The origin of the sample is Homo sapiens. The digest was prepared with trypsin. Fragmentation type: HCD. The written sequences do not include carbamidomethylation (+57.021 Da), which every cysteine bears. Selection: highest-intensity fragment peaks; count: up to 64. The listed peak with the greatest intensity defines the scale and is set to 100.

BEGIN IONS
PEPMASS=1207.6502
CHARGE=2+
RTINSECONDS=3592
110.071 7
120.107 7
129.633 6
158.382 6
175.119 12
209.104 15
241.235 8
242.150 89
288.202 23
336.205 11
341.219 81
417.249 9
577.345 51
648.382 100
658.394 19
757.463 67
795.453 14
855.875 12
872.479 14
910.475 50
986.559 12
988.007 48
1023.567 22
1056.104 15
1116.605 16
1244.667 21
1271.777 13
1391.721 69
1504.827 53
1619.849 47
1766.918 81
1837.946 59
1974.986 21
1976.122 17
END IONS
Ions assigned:
175.119  y1 +R
288.202  y2 +L
417.249  y3 +E
658.394  y5 +LQ
757.463  y6 +V
872.479  y7 +D
1116.605  y9 +ML
1244.667  y10 +Q
1391.721  y11 +F
1504.827  y12 +I
1619.849  y13 +D
1766.918  y14 +F
1837.946  y15 +A
1974.986  y16 +H
988.007  y16²⁺
242.150  b2 +IQ
341.219  b3 +V
577.345  b5 +VH
648.382  b6 +A
795.453  b7 +F
910.475  b8 +D
1023.567  b9 +I
209.104  int(HA)
336.205  int(VVH)
110.071  immonium H
Interpretation: IQVVHAFDIFQMLDVLQELR
P(correct): 0.99
Mods: none | Molecular formula: C111H176N28O30S | Matched intensity: 91% | Bond coverage: 16 of 19 | Source protein: DNA repair protein RAD51 homolog 4 (RAD51D, O75771) | Position in protein: 167-186 | Protein's organism: Homo sapiens | Observed mass: 2413.286 Da